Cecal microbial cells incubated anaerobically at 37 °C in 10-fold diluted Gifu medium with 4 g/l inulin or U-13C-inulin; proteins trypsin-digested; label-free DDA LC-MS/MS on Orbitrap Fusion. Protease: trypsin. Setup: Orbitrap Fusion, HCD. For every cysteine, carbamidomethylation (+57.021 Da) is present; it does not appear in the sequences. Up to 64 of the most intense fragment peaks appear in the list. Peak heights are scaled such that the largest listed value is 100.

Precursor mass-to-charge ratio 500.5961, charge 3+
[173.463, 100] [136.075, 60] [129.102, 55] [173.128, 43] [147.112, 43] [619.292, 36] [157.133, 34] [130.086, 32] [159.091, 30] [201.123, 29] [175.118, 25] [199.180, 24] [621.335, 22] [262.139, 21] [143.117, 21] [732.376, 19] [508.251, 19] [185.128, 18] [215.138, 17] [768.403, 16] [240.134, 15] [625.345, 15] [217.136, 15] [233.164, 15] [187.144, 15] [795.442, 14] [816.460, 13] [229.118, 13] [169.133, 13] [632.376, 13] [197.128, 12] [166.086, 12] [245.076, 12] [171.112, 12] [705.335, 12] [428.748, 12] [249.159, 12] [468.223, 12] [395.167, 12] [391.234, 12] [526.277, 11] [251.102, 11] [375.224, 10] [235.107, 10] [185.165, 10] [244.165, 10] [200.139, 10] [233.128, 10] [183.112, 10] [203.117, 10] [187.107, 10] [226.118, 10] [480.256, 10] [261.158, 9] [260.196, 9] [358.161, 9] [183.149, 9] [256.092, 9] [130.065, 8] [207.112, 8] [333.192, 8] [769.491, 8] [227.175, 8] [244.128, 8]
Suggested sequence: AEHGIIFIDEIDK - 99%
Modifications: none | Elemental formula: C68H106N16O22 | Calculated mass: 1498.7668 Da | Error: -0.2 ppm | Backbone bonds with an ion: 8 of 12 | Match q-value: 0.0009
What each peak is:
[173.463, 100][unassigned] [136.075, 60][unassigned] [129.102, 55][y1-H2O] [173.128, 43][unassigned] [147.112, 43][y1] [619.292, 36][y5] [157.133, 34][unassigned] [130.086, 32][y1-NH3] [159.091, 30][unassigned] [201.123, 29][unassigned] [175.118, 25][unassigned] [199.180, 24][unassigned] [621.335, 22][b6] [262.139, 21][y2] [143.117, 21][unassigned] [732.376, 19][y6] [508.251, 19][b5] [185.128, 18][unassigned] [215.138, 17][unassigned] [768.403, 16][b7] [240.134, 15][unassigned] [625.345, 15][unassigned] [217.136, 15][unassigned] [233.164, 15][unassigned] [187.144, 15][unassigned] [795.442, 14][unassigned] [816.460, 13][unassigned] [229.118, 13][unassigned] [169.133, 13][unassigned] [632.376, 13][unassigned] [197.128, 12][unassigned] [166.086, 12][unassigned] [245.076, 12][unassigned] [171.112, 12][unassigned] [705.335, 12][unassigned] [428.748, 12][unassigned] [249.159, 12][unassigned] [468.223, 12][unassigned] [395.167, 12][b4] [391.234, 12][unassigned] [526.277, 11][unassigned] [251.102, 11][unassigned] [375.224, 10][y3] [235.107, 10][unassigned] [185.165, 10][unassigned] [244.165, 10][unassigned] [200.139, 10][unassigned] [233.128, 10][unassigned] [183.112, 10][unassigned] [203.117, 10][unassigned] [187.107, 10][unassigned] [226.118, 10][unassigned] [480.256, 10][a5] [261.158, 9][unassigned] [260.196, 9][unassigned] [358.161, 9][IDE internal] [183.149, 9][unassigned] [256.092, 9][unassigned] [130.065, 8][unassigned] [207.112, 8][unassigned] [333.192, 8][unassigned] [769.491, 8][unassigned] [227.175, 8][unassigned] [244.128, 8][y2-H2O]